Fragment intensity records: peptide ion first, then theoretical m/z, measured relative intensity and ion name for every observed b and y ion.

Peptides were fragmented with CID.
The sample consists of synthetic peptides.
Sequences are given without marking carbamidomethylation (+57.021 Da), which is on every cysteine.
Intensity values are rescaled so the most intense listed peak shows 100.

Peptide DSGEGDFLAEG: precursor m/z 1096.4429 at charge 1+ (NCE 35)
{536.271, 2} y5
{561.179, 2} b6
{708.247, 13} b7
{821.331, 47} b8
{837.362, 2} y8
{892.368, 63} b9
{894.384, 11} y9
{981.416, 2} y10
{1021.411, 100} b10

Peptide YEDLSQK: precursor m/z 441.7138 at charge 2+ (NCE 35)
{147.113, 2} y1
{275.171, 1} y2
{293.113, 42} b2
{360.182, 2} y6(2+)
{362.203, 10} y3
{408.140, 9} b3
{475.287, 8} y4
{521.224, 2} b4
{590.314, 100} y5
{608.256, 1} b5
{719.357, 13} y6
{736.315, 1} b6

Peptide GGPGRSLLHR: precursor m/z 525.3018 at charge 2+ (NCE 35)
{175.119, 39} y1
{269.124, 6} b4
{312.178, 10} y2
{313.193, 1} y5(2+)
{369.716, 2} b8(2+)
{391.243, 4} y6(2+)
{419.754, 2} y7(2+)
{425.262, 17} y3
{438.246, 33} b9(2+)
{468.280, 16} y8(2+)
{496.791, 19} y9(2+)
{512.258, 5} b6
{538.346, 6} y4
{625.378, 33} y5
{738.426, 27} b8
{781.479, 1} y6
{838.501, 2} y7
{875.485, 100} b9

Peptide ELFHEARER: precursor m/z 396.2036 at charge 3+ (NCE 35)
{175.119, 2} y1
{266.154, 20} y4(2+)
{330.675, 5} y5(2+)
{390.202, 100} b3
{399.204, 4} y6(2+)
{472.738, 9} y7(2+)
{506.746, 1} b8(2+)

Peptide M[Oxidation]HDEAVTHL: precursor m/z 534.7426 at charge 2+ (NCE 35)
{265.089, 2} b4(2+)
{269.161, 10} y2
{285.102, 14} b2
{335.182, 3} y6(2+)
{370.208, 13} y3
{400.129, 10} b3
{400.666, 2} b7(2+)
{461.225, 27} y8(2+)
{469.277, 100} y4
{529.171, 3} b4
{600.208, 6} b5
{669.357, 11} y6
{699.277, 13} b6
{784.384, 24} y7
{800.324, 5} b7
{921.442, 5} y8
{937.383, 2} b8

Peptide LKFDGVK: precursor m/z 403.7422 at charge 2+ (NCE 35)
{147.113, 4} y1
{242.186, 14} b2
{303.203, 14} y3
{347.200, 18} y6(2+)
{389.255, 3} b3
{418.230, 5} y4
{504.282, 10} b4
{565.298, 100} y5
{660.372, 7} b6
{693.393, 7} y6

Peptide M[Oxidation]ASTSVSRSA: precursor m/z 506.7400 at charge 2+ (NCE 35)
{177.087, 4} y2
{219.080, 59} b2
{306.112, 11} b3
{333.188, 11} y3
{407.159, 26} b4
{418.700, 7} b8(2+)
{420.220, 59} y4
{433.222, 4} y9(2+)
{462.216, 39} b9(2+)
{494.192, 20} b5
{519.289, 22} y5
{593.260, 11} b6
{606.321, 100} y6
{680.292, 7} b7
{707.368, 46} y7
{794.400, 37} y8
{836.393, 9} b8
{865.437, 2} y9

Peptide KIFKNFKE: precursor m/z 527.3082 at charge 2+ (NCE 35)
{242.186, 5} b2
{276.155, 8} y2
{389.255, 3} b3
{389.734, 3} b6(2+)
{423.224, 5} y3
{453.782, 100} b7(2+)
{463.261, 14} y7(2+)
{537.267, 7} y4
{665.362, 25} y5
{778.461, 19} b6
{812.430, 39} y6
{906.556, 5} b7
{925.514, 24} y7

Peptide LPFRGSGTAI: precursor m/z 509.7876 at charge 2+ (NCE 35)
{203.139, 9} y2
{211.144, 4} b2
{358.213, 2} b3
{361.208, 2} y4
{404.719, 1} y8(2+)
{408.722, 5} b8(2+)
{444.240, 65} b9(2+)
{453.246, 100} y9(2+)
{514.314, 1} b4
{571.335, 1} b5
{658.367, 6} b6
{661.363, 4} y7
{715.389, 3} b7
{808.431, 18} y8
{816.436, 19} b8
{887.473, 29} b9
{905.484, 11} y9

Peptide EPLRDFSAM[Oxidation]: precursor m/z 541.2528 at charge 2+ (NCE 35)
{166.053, 100} y1
{237.090, 91} y2
{324.122, 82} y3
{423.211, 55} b7(2+)
{458.730, 82} b8(2+)
{471.191, 9} y4
{496.288, 18} b4
{586.218, 18} y5
{742.319, 27} y6
{916.452, 27} b8

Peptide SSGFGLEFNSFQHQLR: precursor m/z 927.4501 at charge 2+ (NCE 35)
{288.203, 5} y2
{379.161, 1} b4
{416.262, 14} y3
{436.183, 2} b5
{515.265, 1} y8(2+)
{549.267, 4} b6
{553.320, 48} y4
{588.799, 5} y9(2+)
{653.320, 5} y10(2+)
{678.309, 7} b7
{681.379, 31} y5
{709.862, 9} y11(2+)
{738.373, 37} y12(2+)
{783.852, 2} b14(2+)
{811.907, 26} y13(2+)
{825.378, 5} b8
{828.448, 31} y6
{840.394, 56} b15(2+)
{883.934, 7} y15(2+)
{915.480, 44} y7
{939.421, 3} b9
{1026.453, 5} b10
{1029.522, 61} y8
{1173.521, 3} b11
{1176.591, 100} y9
{1301.580, 10} b12
{1305.633, 72} y10
{1418.718, 8} y11
{1438.639, 20} b13
{1475.739, 18} y12
{1566.697, 12} b14
{1679.829, 23} y14

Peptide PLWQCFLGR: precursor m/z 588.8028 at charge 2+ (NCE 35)
{175.119, 4} y1
{211.144, 20} b2
{232.140, 9} y2
{246.650, 2} y4(2+)
{326.665, 2} y5(2+)
{345.224, 6} y3
{390.695, 2} y6(2+)
{397.223, 14} b3
{483.734, 17} y7(2+)
{492.293, 19} y4
{525.282, 19} b4
{540.276, 8} y8(2+)
{652.324, 41} y5
{685.313, 7} b5
{780.382, 48} y6
{832.381, 4} b6
{945.465, 8} b7
{966.461, 100} y7
{1002.487, 3} b8
{1079.546, 11} y8

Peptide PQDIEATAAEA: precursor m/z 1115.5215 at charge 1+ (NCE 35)
{341.146, 16} b3
{454.230, 14} b4
{583.272, 31} b5
{654.309, 36} b6
{662.299, 3} y7
{755.357, 17} b7
{775.383, 1} y8
{826.394, 39} b8
{897.431, 50} b9
{1026.474, 100} b10

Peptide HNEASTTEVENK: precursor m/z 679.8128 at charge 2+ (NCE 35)
{252.109, 37} b2
{261.156, 26} y2
{381.152, 19} b3
{390.198, 13} y3
{435.683, 2} b8(2+)
{452.189, 17} b4
{454.222, 3} y8(2+)
{485.217, 3} b9(2+)
{489.267, 33} y4
{489.741, 8} y9(2+)
{539.221, 9} b5
{549.739, 5} b10(2+)
{554.262, 2} y10(2+)
{606.760, 2} b11(2+)
{611.283, 7} y11(2+)
{618.309, 15} y5
{640.269, 11} b6
{719.357, 13} y6
{741.316, 9} b7
{820.405, 17} y7
{870.359, 40} b8
{907.437, 37} y8
{969.427, 51} b9
{978.474, 74} y9
{1098.470, 64} b10
{1107.516, 92} y10
{1212.513, 17} b11
{1221.559, 100} y11